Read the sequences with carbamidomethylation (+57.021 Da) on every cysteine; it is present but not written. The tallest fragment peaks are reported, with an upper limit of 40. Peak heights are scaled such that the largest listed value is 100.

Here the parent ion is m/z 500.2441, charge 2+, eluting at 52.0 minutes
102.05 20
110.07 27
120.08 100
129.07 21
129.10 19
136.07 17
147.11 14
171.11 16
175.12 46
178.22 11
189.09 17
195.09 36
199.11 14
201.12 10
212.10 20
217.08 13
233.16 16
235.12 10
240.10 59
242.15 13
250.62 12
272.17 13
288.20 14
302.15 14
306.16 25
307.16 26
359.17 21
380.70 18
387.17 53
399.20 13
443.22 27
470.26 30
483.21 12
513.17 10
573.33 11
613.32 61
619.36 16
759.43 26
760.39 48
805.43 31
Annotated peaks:
  175.12 y1 +R
  306.16 y2 +M
  443.22 y3 +H
  250.62 y4²⁺ +G
  613.32 y5 +L
  307.16 y5²⁺
  760.39 y6 +F
  380.70 y6²⁺
  240.10 b2 +(-17.03)-QQ
  387.17 b3 +F
  212.10 a2
  359.17 a3
  171.11 int(LG)
  195.09 int(GH)
  110.07 immonium H
  120.08 immonium F
Proposed sequence: (-17.03)-QQFLGHMR - near certain
Mods: cyclisation to pyroglutamate on the N-terminus
Calculated mass: 998.4756 Da
Share of listed intensity explained: 61%
Bonds covered: 6 of 7
From protein: Aspartyl/asparaginyl beta-hydroxylase (ASPH, Q12797)
Residues the ladder does not order: Q1-Q2

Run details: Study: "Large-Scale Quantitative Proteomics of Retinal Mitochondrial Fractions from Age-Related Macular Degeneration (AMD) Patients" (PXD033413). The sample material stems from Homo sapiens. Sample conditions: material: retinal pigment epithelium, organelle-enriched fraction; clinical group: no AMD (Minnesota Grading System stage 1). The sample was digested using trypsin. Instrument: Orbitrap Fusion Lumos.